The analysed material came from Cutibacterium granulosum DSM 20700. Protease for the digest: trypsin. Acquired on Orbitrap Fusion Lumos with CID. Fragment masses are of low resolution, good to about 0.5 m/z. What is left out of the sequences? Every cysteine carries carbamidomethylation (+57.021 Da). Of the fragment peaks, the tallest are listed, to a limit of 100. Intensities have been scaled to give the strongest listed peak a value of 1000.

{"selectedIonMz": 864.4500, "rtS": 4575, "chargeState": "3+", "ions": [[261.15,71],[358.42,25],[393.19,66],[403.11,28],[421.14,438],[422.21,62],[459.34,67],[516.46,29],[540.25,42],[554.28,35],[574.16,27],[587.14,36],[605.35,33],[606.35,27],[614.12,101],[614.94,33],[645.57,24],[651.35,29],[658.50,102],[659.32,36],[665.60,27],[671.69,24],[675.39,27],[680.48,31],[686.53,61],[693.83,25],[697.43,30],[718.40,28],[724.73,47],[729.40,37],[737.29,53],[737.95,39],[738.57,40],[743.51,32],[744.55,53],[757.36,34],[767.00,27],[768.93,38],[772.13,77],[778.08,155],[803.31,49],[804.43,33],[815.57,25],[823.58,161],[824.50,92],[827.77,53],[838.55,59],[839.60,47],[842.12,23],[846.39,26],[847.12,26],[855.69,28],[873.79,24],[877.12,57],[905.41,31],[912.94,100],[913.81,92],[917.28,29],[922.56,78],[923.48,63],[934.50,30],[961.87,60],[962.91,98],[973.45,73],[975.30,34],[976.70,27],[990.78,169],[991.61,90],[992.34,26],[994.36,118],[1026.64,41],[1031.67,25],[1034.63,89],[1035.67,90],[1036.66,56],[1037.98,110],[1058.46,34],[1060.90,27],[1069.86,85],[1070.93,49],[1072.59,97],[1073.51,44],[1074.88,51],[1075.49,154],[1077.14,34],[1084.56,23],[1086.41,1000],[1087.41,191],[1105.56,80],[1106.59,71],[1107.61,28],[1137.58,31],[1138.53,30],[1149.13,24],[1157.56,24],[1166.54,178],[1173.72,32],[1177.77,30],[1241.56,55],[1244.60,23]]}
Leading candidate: PYCPSPSQAVVDLAAIVHNLGQVR
Confidence: almost certain
Modifications: only the fixed ones; Chemical formula: C114H183N33O34S; Monoisotopic mass: 2590.3326 Da; Precursor error: -1.7 ppm; Intensity explained: 41%
Fragment assignments:
1086.41,y21++
421.14,b3
1166.54,y22++
823.58,y7
778.08,y22+++
994.36,y19++
1037.98,y20++
824.50,y7 isotope
1035.67,y9
922.56,y8
261.15,b2
459.34,y4
393.19,a3
422.21,b3 isotope
1036.66,y9 isotope
605.35,b5
1177.77,y11